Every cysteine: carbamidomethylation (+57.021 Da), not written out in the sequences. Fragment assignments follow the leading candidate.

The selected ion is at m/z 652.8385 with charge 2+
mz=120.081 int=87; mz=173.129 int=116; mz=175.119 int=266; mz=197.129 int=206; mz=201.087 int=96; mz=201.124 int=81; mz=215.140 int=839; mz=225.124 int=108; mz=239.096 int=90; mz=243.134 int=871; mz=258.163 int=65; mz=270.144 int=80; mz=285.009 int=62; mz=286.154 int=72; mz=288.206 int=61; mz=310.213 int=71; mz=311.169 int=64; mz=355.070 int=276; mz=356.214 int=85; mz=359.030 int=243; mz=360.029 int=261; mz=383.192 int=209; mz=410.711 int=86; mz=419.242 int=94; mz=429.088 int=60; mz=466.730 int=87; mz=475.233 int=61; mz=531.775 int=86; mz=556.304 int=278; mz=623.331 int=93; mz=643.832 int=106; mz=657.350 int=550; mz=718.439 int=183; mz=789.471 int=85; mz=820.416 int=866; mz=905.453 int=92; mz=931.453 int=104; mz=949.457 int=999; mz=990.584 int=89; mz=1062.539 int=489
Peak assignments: {"y1 +R": 175.119, "y2 +L": 288.206, "y3 +M": 419.242, "y4 +H": 556.304, "y5 +T": 657.350, "y6 +Y": 820.416, "y6^2": 410.711, "y7 +E": 949.457, "y7^2": 475.233, "y8 +I": 1062.539, "y8^2": 531.775, "b2 +EL": 243.134, "b3 +I": 356.214, "y7-H2O": 931.453, "b2-H2O": 225.124, "a2": 215.140, "parent-H2O^2": 643.832}
Putative peptide: ELIEYTHMLR, 0.99
Calculated mass: 1303.6595 Da
Matched intensity: 68%
Source protein: V-type proton ATPase 116 kDa subunit a 2 (ATP6V0A2, Q9Y487)
Protein's organism: Homo sapiens
Precursor neutral mass: 1303.662 Da

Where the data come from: The sample was prepared from Homo sapiens. Ions fragmented via HCD.